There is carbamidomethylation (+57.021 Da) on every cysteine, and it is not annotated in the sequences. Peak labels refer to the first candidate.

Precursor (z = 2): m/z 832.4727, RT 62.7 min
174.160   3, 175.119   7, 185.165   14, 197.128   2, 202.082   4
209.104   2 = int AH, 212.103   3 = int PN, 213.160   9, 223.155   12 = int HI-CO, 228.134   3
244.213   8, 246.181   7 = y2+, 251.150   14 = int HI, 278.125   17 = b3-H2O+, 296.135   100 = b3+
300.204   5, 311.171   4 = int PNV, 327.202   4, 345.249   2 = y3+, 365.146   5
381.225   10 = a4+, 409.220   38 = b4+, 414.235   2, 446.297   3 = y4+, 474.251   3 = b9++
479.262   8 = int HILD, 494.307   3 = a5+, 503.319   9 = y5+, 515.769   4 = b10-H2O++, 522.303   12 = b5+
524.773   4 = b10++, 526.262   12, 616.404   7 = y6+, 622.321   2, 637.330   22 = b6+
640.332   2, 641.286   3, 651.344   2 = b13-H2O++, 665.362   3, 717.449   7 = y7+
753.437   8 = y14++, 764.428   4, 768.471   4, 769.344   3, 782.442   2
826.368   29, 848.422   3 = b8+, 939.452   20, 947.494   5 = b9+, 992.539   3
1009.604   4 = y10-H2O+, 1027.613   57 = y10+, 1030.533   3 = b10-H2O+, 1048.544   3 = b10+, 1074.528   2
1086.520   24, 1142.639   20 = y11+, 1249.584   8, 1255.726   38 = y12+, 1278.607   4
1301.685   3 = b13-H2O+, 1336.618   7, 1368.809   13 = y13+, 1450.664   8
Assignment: SAHILDPNVTLGTVVK (0.99)
Monoisotopic mass: 1662.9305 Da | Share of listed intensity explained: 69% | Cleavages seen: 12 of 15 | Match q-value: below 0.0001 | From protein: PPi-type phosphoenolpyruvate carboxykinase 1 (PEPCK1, C4LY96) | Location: 534-549 | Taxon: Entamoeba histolytica | Precursor neutral mass: 1662.931 Da | Residues the ladder does not order: S1-A2, P7-N8, V15-K16
Likely interfering peptide: VLNSYFIGQDSTYR (2+, m/z 831.91): y1+ 175.119, b2+ 213.160, b3+ 327.202, b4+ 414.235, y4+ 526.262, y5+ 641.286, y6+ 769.344, y7+ 826.368, y8+ 939.452, y9+ 1086.520, y10+ 1249.584, y11+ 1336.618, y12+ 1450.664

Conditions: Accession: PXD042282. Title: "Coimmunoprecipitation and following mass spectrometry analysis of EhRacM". Sample: Entamoeba histolytica HM-1:IMSS. Sample details: strain: HM-1:IMSS; material: trophozoites; genotype: HA-EhRacM overexpression; treatment: DSP crosslinking; medium: BIS medium; extract: anti-HA co-immunoprecipitation eluate. Digestion protease: trypsin. Which instrument? Orbitrap Fusion Lumos.